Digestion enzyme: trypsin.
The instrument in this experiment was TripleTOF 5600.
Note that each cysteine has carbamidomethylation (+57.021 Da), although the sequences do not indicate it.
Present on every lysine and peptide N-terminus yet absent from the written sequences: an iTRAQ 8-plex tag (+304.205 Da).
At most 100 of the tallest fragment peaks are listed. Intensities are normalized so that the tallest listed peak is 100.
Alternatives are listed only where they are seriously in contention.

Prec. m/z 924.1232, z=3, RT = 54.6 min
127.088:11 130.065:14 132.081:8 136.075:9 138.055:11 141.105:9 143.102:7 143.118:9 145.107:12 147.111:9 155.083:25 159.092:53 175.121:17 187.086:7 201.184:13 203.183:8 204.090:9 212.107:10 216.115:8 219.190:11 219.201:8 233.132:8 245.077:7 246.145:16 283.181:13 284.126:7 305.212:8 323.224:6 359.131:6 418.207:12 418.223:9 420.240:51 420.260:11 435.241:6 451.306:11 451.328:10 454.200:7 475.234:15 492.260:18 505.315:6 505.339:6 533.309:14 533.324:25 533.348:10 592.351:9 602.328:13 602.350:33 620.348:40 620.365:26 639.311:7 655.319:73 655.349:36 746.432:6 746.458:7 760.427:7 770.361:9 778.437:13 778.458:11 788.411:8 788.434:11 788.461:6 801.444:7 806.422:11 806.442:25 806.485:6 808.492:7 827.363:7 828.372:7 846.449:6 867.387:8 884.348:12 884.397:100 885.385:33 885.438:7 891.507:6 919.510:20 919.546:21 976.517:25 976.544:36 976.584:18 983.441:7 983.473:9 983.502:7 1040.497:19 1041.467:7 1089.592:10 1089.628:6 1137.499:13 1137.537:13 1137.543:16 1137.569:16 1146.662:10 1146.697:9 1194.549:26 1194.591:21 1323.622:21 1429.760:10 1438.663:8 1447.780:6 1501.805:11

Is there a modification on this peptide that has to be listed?
No, none.

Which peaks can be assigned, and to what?
y1 +R = 175.121 | y3 +PY = 435.241 | y4 +G = 492.260 | y5 +Y = 655.319 | y6 +D = 770.361 | y7 +G = 827.363 | y8 +G = 884.397 | y9 +V = 983.473 | y10 +G = 1040.497 | y11 +P = 1137.537 | y12 +G = 1194.549 | y13 +E = 1323.622 | b1 +D = 420.240 | b2 +L = 533.324 | b3 +S = 620.348 | b4 +W = 806.442 | b5 +L = 919.510 | b6 +G = 976.544 | b7 +L = 1089.628 | b8 +G = 1146.662 | b10 +WD = 1447.780 | y3-NH3 = 418.207 | y4-NH3 = 475.234 | b3-H2O = 602.350 | b4-H2O = 788.434 | b10-H2O = 1429.760 | a2 = 505.339 | a3 = 592.351 | internal GP-CO = 127.088 | internal GP = 155.083 | internal GPG = 212.107 | internal DE = 245.077 | internal EGP = 284.126 | Y immonium = 136.075 | W immonium = 159.092 | tag ion = 305.212 | y7 13C = 828.372

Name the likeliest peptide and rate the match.
DLSWLGLGWDEGPGVGGDYGPYR (confidence 0.99)

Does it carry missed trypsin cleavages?
Count: 0.

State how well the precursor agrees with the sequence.
+4.9 ppm, based on a calculated m/z of 924.1187.

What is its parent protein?
Glutamate--tRNA ligase, chloroplastic/mitochondrial (Ahy_B09g095484, A0A444XEB9), residues 116 to 138; it is shared, with other genes numbering 1.

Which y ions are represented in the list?
y1, y3, y4, y5, y6, y7, y8, y9, y10, y11, y12 and y13.